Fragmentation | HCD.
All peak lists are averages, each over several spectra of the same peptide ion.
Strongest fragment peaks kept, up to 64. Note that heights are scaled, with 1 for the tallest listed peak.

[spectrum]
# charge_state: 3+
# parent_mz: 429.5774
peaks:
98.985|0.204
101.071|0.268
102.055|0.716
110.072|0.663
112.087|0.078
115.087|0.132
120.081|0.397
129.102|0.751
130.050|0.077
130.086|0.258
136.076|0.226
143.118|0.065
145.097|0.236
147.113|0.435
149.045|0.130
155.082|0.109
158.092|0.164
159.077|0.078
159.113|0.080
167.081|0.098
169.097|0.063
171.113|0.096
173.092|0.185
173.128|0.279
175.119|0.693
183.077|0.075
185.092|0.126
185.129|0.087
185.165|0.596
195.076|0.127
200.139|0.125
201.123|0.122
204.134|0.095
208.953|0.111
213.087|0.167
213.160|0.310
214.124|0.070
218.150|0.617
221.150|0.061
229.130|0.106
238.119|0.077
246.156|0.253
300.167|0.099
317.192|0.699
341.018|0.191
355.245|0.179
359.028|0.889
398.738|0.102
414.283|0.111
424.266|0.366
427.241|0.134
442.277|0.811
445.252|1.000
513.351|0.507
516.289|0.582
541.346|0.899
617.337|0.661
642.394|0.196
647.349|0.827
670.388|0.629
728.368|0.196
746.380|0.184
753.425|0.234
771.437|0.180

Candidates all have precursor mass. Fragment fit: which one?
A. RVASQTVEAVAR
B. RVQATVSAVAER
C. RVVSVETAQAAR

It is C, RVVSVETAQAAR. Matching the b and y ions to the spectrum gives 3 for A, 2 for B and 12 for C.

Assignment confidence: firm, 99%
Interpreted peaks:
175.119 y1
246.156 y2
317.192 y3
445.252 y4
516.289 y5
617.337 y6
746.380 y7
355.245 b3
442.277 b4
541.346 b5
670.388 b6
771.437 b7
158.092 y1-NH3
229.130 y2-NH3
300.167 y3-NH3
427.241 y4-H2O
728.368 y7-H2O
120.081 b2-NH3^2
424.266 b4-H2O
753.425 b7-H2O
414.283 a4
513.351 a5
642.394 a6
145.097 internal TA-CO
155.082 internal TA-H2O
173.092 internal TA
101.071 immonium Q
102.055 immonium E
112.087 immonium R-NH3